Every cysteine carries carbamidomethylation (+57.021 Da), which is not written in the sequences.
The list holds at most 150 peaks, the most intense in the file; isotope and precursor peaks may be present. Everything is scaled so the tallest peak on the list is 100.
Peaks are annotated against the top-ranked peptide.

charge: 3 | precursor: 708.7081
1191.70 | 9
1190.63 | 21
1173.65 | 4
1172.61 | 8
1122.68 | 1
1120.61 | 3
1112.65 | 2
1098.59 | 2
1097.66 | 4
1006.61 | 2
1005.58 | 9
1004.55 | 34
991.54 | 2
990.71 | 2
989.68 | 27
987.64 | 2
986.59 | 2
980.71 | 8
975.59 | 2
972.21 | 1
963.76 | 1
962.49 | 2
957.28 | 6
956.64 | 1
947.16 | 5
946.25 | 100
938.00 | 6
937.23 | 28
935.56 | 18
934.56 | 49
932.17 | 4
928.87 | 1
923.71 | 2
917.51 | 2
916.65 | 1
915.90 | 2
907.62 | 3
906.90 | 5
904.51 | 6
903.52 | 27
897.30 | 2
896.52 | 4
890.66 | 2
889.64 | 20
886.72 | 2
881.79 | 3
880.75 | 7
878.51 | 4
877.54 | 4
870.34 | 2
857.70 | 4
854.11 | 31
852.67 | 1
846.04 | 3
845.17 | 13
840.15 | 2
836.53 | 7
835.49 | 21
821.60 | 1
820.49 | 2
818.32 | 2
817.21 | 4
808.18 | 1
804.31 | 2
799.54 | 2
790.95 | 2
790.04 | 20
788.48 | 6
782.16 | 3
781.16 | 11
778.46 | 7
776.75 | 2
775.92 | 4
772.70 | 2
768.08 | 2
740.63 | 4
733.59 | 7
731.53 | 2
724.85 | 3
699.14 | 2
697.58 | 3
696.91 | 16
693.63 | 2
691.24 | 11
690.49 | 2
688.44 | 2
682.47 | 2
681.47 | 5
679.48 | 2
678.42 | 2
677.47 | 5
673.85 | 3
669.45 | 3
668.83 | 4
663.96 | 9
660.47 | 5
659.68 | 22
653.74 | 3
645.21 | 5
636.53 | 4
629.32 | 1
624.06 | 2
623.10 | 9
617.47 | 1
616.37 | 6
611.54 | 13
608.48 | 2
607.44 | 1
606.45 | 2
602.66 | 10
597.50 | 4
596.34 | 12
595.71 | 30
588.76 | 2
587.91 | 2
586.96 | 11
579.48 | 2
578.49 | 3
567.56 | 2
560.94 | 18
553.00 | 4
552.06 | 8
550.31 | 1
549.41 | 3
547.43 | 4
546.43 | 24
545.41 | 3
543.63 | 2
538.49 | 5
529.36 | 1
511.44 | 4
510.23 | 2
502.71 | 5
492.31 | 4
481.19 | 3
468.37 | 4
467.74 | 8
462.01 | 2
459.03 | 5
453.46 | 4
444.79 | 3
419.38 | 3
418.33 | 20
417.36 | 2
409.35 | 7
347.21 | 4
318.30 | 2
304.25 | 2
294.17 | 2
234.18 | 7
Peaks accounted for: y(2)+ at 234.18; b(3)+ at 294.17; y(3)+ at 347.21; y(4)+ at 418.33; y(4)+ M+1 at 419.38; b(5)+ at 492.31; y(5)+ at 546.43; y(5)+ M+1 at 547.43; b(11)++ at 560.94; y(10)-H2O++ at 586.96; y(10)++ at 595.71; b(6)+ at 606.45; b(12)++ at 611.54; y(12)++ at 673.85; b(7)+ at 677.47; b(7)+ M+1 at 678.42; b(8)+ at 778.46; b(15)-H2O++ at 781.16; y(7)+ at 788.48; b(15)++ at 790.04; b(9)+ at 835.49; b(9)+ M+1 at 836.53; b(16)-H2O++ at 845.17; b(16)++ at 854.11; b(17)++ at 889.64; y(8)+ at 903.52; y(8)+ M+1 at 904.51; b(10)+ at 934.56; b(10)+ M+1 at 935.56; b(18)-H2O++ at 937.23; b(18)++ at 946.25; y(9)-H2O+ at 986.59; b(19)++ at 989.68; y(9)+ at 1004.55; y(9)+ M+1 at 1005.58; b(11)+ at 1120.61; y(10)-H2O+ at 1172.61; y(10)+ at 1190.63; y(10)+ M+1 at 1191.70
Possible identities:
1. GHVVVNATGVWTDEIQALSK | 99%
PTMs: none
Elemental formula: C94H150N26O30
Calculated monoisotopic mass: 2123.1011 Da
Precursor mass error: +0.6 ppm
Intensity explained: 61%
Species: Mycobacterium tuberculosis

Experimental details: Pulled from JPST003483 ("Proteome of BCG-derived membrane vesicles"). Sample source (organism): Mycobacterium tuberculosis variant bovis BCG. Conditions of this sample: strain: BCG; material: membrane vesicles; extract: SDS-PAGE in-gel tryptic digest. Digested with trypsin. Spectrometer: LTQ Orbitrap Velos Pro. Fragments were measured at unit resolution, so match them within 0.5 m/z.